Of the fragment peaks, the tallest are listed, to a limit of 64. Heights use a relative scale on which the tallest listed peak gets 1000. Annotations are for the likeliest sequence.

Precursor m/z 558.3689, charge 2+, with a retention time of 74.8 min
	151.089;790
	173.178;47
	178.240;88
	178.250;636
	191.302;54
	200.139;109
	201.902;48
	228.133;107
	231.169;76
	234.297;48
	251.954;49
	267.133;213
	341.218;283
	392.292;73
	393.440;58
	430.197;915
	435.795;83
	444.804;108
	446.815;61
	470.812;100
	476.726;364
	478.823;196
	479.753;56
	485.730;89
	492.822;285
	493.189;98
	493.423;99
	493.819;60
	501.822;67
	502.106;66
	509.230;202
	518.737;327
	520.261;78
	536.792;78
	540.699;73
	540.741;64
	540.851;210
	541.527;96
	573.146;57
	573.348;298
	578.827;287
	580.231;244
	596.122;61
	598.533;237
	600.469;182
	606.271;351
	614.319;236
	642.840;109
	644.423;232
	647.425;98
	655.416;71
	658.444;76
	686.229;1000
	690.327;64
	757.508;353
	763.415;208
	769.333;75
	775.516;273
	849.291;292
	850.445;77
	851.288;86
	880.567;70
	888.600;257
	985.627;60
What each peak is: 231.169 (y2 +VL) | 647.425 (y5 +RFL) | 775.516 (y6 +K) | 888.600 (y7 +L) | 444.804 (y7²⁺) | 228.133 (b2 +NL) | 341.218 (b3 +L) | 492.822 (b8²⁺) | 200.139 (a2)
ID: NLLKRFLVL
Estimated confidence: 0.90
Runners-up: none
Modified residues: none
Molecular formula: C54H94N14O11
Monoisotopic mass: 1114.7226 Da
Precursor error: +0.5 ppm
Share of listed intensity explained: 14%
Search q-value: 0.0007
Order taken from the database: N1-L2, R5-L7

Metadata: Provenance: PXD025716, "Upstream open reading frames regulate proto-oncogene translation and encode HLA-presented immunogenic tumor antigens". The sample analysed here came from Homo sapiens. Experimental condition: material: CD34-enriched hematopoietic progenitor cells from mobilized blood; clinical group: benign (no hematological malignancy); extract: HLA class I peptides (W6/32 immunoaffinity); method: nano-LC-MS/MS, Orbitrap Fusion Lumos, CID, positive. No protease was used to prepare these peptides. The spectra were recorded with CID fragmentation.